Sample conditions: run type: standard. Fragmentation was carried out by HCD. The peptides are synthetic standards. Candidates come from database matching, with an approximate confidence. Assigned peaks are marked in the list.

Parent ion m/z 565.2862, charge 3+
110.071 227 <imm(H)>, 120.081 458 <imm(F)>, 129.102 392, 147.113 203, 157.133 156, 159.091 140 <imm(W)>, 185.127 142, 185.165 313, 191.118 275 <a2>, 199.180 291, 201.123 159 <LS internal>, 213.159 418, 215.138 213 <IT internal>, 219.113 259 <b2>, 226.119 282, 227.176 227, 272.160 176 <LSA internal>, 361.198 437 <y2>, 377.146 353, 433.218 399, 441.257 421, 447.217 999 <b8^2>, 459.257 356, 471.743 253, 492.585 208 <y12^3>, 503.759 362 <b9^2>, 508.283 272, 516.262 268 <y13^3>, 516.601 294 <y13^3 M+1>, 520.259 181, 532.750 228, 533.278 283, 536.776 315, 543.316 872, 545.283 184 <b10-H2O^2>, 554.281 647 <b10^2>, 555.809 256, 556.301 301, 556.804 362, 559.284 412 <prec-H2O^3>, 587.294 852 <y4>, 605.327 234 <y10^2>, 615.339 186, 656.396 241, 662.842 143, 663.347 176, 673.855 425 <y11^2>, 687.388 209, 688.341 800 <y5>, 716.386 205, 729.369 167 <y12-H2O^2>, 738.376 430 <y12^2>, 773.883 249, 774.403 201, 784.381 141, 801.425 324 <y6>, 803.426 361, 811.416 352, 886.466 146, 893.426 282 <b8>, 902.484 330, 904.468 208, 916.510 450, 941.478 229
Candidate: FAEHLSAHITPEWR
Est. probability: 99%
Alternatives: none found
PTMs: none
Theoretical neutral mass: 1692.8372 Da
Error: -0.3 ppm
Measured neutral mass: 1692.837 Da